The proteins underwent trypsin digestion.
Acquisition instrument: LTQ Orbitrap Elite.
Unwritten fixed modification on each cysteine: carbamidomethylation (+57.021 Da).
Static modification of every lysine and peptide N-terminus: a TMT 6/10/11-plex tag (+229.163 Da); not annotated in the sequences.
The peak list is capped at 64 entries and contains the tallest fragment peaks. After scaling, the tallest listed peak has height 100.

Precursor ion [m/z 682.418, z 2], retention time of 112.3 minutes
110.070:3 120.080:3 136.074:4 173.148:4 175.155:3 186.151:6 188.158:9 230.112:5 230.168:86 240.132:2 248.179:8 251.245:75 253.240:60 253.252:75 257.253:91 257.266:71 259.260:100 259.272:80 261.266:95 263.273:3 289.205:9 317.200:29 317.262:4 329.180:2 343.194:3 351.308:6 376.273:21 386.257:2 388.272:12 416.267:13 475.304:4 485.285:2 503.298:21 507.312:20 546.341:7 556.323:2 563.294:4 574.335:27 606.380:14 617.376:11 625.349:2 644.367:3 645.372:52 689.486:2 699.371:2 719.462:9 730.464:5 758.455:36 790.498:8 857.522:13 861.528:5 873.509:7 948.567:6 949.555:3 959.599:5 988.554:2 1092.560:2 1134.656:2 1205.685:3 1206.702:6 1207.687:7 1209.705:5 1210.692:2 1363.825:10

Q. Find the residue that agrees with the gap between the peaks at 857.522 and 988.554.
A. gap=131.032; residue=methionine (M); residue mass=131.040

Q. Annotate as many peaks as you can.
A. 230.112 internal SAA; 230.168 cleaved tag; 289.205 a1; 317.200 b1; 329.180 internal VSAA; 343.194 internal SAAL; 376.273 y1; 388.272 a2; 416.267 b2; 475.304 a3; 485.285 b3-H2O; 503.298 b3; 507.312 y2; 546.341 a4; 556.323 b4-H2O; 574.335 b4; 606.380 y3; 617.376 a5; 645.372 b5; 719.462 y4; 730.464 a6; 758.455 b6; 790.498 y5; 857.522 b7; 861.528 y6; 948.567 y7; 988.554 b8; 1363.825 precursor

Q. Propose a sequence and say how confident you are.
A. SVSAALVMK
Probability: 0.99

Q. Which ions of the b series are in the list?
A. b1, b2, b3, b4, b5, b6, b7 and b8.

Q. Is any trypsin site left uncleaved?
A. The peptide contains none.